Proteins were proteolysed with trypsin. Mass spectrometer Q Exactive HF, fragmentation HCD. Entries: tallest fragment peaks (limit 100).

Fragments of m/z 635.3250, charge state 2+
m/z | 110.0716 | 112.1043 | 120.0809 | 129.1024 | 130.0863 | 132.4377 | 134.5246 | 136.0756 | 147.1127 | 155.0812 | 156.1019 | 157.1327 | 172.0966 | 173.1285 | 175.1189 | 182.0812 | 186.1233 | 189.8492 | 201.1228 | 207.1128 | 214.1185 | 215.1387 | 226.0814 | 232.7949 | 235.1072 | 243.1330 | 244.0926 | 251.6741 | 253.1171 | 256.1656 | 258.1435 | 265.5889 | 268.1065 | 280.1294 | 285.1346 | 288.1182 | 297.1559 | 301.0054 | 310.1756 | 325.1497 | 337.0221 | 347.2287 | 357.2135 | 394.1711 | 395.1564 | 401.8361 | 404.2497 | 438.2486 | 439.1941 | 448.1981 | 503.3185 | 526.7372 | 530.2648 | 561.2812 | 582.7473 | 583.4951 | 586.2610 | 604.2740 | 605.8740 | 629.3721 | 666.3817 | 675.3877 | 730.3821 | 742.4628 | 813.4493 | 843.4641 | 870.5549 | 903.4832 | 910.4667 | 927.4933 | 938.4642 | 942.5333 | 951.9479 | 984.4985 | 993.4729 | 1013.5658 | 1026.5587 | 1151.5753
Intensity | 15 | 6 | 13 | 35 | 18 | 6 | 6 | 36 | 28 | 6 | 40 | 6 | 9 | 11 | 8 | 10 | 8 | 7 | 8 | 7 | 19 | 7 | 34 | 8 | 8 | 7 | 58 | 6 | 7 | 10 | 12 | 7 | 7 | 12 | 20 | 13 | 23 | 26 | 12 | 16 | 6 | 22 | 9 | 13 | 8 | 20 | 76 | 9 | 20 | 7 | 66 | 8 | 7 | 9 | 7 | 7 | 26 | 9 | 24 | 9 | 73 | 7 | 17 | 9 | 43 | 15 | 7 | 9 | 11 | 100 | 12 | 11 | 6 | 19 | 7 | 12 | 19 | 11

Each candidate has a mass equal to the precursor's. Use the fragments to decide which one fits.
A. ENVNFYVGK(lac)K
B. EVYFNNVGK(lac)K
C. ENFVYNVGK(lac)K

Choice A (ENVNFYVGK(lac)K).

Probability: 90%
What each peak is: imm F (120.0809), y1-H2O+ (129.1024), y1-NH3+ (130.0863), imm Y (136.0756), y1+ (147.1127), internal NV-CO (186.1233), internal NV (214.1185), b2-H2O+ (226.0814), b2+ (244.0926), internal GK(lac) (258.1435), b3-H2O+ (325.1497), y2+ (347.2287), internal VGK(lac) (357.2135), y3+ (404.2497), b4-H2O+ (439.1941), y4+ (503.3185), b5-H2O+ (586.2610), b5+ (604.2740), y5+ (666.3817), y6+ (813.4493), y7-NH3+ (910.4667), y7+ (927.4933), y8+ (1026.5587)